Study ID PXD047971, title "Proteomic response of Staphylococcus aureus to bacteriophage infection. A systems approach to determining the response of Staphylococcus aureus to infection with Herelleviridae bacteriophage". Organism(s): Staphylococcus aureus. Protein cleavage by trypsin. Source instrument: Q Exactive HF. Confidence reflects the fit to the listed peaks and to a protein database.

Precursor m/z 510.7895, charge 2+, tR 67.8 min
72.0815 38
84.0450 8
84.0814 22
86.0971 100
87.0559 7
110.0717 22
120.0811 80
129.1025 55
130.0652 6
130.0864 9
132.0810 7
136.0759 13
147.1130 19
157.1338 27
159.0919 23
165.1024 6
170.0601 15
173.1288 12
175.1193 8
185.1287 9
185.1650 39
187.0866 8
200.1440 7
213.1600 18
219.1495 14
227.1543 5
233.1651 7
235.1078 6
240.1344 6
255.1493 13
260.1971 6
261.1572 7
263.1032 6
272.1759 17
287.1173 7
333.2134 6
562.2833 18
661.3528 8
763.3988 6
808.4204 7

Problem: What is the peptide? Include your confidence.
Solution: VLFVGGDSVK (prob. 0.99)

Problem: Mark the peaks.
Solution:
ion	m/z
imm. L/I	86.0971
imm. F	120.0811
y1-H2O	129.1025
a2	185.1650
imm. V	72.0815
imm. K-NH3	84.0814
y1	147.1130
b2	213.1600
y6	562.2833
y1-NH3	130.0864
y7	661.3528
y8	808.4204
y3	333.2134

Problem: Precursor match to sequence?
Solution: The error is -0.7 ppm, given a calculated m/z of 510.7898.